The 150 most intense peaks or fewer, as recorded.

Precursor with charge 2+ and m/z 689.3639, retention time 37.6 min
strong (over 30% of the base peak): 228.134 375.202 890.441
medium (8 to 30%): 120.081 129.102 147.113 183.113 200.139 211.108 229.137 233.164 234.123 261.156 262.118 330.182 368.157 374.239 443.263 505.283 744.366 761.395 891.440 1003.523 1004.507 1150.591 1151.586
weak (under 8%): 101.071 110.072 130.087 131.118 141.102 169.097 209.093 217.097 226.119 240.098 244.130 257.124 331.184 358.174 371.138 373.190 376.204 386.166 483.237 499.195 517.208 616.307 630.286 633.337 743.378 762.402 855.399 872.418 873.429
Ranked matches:
1. LNFIEQQMLNK (confidence 99%)
Modifications: none
Calculated mass: 1376.7122 Da
Source protein: DNA phosphorothioation protein DptG (dptG, E2D682)
Protein's organism: Salmonella enterica
Observed mass: 1376.713 Da
Peak assignments: 228.134 is b_2, 890.441 is y_7, 375.202 is b_3, 120.081 is Imm-F, 261.156 is y_2, 211.108 is b_2-NH3, 129.102 is y_1-H2O, 505.283 is y_4, 368.157 is internal-EQQ-H2O, 1003.523 is y_8, 200.139 is a_2, 1150.591 is y_9, 891.440 is y_7 M+1, 374.239 is y_3, 147.113 is y_1, 234.123 is internal-NF-CO, 761.395 is y_6, 262.118 is internal-NF, 229.137 is b_2 M+1, 1151.586 is y_9 M+1, 744.366 is y_6-NH3, 616.307 is y_5-NH3, 386.166 is internal-EQQ, 244.130 is y_2-NH3, 376.204 is b_3 M+1, 358.174 is b_3-NH3, 633.337 is y_5, 257.124 is internal-QQ, 130.087 is y_1-NH3, 762.402 is y_6 M+1, 517.208 is internal-EQQM, 373.190 is internal-QML, 101.071 is Imm-Q

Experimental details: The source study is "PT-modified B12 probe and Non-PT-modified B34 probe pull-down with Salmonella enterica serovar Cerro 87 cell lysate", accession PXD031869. The sample originates from Salmonella enterica subsp. enterica serovar Cerro. Proteins were proteolysed with trypsin. Spectra were acquired on Q Exactive.